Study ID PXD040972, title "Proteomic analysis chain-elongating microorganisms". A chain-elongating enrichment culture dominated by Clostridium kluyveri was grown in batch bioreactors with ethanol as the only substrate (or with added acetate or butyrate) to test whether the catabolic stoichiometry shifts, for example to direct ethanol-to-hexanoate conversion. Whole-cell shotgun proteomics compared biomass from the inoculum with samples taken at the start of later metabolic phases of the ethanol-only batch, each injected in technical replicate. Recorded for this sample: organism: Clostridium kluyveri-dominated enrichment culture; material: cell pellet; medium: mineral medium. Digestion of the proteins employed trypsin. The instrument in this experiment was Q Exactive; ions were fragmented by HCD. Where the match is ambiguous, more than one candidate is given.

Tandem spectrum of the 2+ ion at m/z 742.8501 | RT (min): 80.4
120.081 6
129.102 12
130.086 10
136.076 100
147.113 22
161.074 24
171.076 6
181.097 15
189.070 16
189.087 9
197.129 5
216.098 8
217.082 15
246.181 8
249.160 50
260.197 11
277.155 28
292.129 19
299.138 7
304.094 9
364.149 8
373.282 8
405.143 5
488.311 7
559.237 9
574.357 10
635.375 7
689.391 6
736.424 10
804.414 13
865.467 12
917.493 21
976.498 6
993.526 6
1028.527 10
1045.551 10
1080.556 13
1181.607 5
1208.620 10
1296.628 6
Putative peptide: GMN[+0.9840]TSQETFDIIK
Confidence: 0.99
Modifications: deamidation on N3; Formula: C63H101N15O24S; Precursor error: -0.5 ppm; Intensity explained: 36%; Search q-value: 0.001; Residues whose order the peaks leave open: G1-M2
Explained peaks: {"y1": 147.113, "y2": 260.197, "y3": 373.282, "y4": 488.311, "y5": 635.375, "y6": 736.424, "y7": 865.467, "y8": 993.526, "y9": 1080.556, "y10": 1181.607, "y11": 1296.628, "b2": 189.070, "b3": 304.094, "b4": 405.143, "y1-H2O": 129.102, "y1-NH3": 130.086, "y8-NH3": 976.498, "a2": 161.074, "internal-TFD": 364.149, "imm F": 120.081}